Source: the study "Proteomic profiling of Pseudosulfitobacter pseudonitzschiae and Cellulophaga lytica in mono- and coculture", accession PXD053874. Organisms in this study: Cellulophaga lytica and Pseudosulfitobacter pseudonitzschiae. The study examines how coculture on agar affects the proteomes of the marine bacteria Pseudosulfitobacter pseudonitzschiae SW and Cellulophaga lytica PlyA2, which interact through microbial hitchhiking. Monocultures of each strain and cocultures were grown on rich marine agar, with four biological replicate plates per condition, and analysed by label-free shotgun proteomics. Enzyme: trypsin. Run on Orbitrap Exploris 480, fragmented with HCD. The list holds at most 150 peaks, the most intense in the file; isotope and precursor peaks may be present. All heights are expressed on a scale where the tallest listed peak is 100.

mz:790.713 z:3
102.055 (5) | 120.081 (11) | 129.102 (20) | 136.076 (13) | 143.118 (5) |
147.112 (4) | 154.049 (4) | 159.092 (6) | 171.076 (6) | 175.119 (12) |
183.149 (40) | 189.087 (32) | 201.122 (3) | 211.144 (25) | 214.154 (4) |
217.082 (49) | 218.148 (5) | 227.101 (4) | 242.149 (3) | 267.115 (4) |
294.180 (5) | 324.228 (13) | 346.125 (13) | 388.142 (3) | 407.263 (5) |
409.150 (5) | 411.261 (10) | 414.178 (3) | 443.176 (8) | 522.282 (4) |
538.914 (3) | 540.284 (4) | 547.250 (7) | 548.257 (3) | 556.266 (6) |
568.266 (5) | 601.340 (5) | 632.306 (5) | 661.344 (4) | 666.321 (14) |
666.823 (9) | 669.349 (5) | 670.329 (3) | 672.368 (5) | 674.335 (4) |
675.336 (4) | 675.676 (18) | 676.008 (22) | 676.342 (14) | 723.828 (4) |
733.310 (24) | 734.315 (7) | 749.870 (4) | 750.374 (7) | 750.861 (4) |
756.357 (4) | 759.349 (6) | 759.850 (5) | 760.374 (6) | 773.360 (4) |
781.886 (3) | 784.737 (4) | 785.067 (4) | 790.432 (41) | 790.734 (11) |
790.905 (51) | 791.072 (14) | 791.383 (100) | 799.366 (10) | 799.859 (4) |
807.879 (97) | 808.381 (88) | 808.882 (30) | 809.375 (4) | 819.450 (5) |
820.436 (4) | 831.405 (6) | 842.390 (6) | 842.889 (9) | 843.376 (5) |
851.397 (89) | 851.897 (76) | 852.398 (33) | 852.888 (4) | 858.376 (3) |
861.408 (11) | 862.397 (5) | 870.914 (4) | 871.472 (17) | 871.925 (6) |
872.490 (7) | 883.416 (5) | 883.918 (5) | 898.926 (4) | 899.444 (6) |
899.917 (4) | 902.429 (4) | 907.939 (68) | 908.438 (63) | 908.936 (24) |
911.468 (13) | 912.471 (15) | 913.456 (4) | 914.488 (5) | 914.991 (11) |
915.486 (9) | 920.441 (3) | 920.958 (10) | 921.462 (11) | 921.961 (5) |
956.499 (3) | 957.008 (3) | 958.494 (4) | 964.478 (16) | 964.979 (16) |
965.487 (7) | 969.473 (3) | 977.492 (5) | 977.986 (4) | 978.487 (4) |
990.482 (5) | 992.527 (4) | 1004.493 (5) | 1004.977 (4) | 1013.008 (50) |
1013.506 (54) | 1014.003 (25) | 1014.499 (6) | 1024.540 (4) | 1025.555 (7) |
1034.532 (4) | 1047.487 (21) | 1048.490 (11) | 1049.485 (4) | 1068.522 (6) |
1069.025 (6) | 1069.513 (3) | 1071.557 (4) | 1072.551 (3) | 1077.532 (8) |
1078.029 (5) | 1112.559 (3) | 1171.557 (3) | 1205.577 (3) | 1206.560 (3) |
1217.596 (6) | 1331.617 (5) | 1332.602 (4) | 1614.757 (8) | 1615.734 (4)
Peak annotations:
  175.119 y1
  547.250 y4
  733.310 y6
  861.408 y7
  1047.487 y8
  1217.596 y10
  1331.617 y11
  666.321 y11(2+)
  723.828 y12(2+)
  759.349 y13(2+)
  1614.757 y14
  807.879 y14(2+)
  851.397 y15(2+)
  907.939 y16(2+)
  964.478 y17(2+)
  1013.008 y18(2+)
  675.676 y18(3+)
  1077.532 y19(2+)
  217.082 b2
  346.125 b3
  443.176 b4
  556.266 b5
  669.349 b6
  799.366 y14-NH3(2+)
  842.390 y15-H2O(2+)
  842.889 y15-NH3(2+)
  898.926 y16-H2O(2+)
  1004.493 y18-NH3(2+)
  1068.522 y19-H2O(2+)
  189.087 a2
  183.149 int PI-CO
  201.122 int LS
  211.144 int PI
  324.228 int PIL
  411.261 int PILS
  102.055 imm(E)
  159.092 imm(W)
  548.257 y4+i
  666.823 y11(2+)+i
  676.008 y18(3+)+i
  676.342 y18(3+)+2i
  734.315 y6+i
  759.850 y13(2+)+i
  808.381 y14(2+)+i
  808.882 y14(2+)+2i
  851.897 y15(2+)+i
  852.398 y15(2+)+2i
  908.438 y16(2+)+i
  908.936 y16(2+)+2i
  964.979 y17(2+)+i
  965.487 y17(2+)+2i
  1013.506 y18(2+)+i
  1014.003 y18(2+)+2i
  1014.499 y18(2+)+3i
  1048.490 y8+i
  1049.485 y8+2i
  1069.025 y19-H2O(2+)+i
  1078.029 y19(2+)+i
Top hit: SEEPILSPADNGIWKGEEQDR, 0.99
Mods: none
Molecular formula: C101H156N28O38
Monoisotopic mass: 2369.1135 Da
Explained intensity: 64%
Cleavages seen: 15 of 20
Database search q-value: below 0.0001
Protein match: Glycosyl hydrolase family 32 domain protein (Celly_0406, F0RIB5)
Protein positions: 216-236
Residues the ladder does not order: S1-E2, G12-I13, G16-E17, E18-D20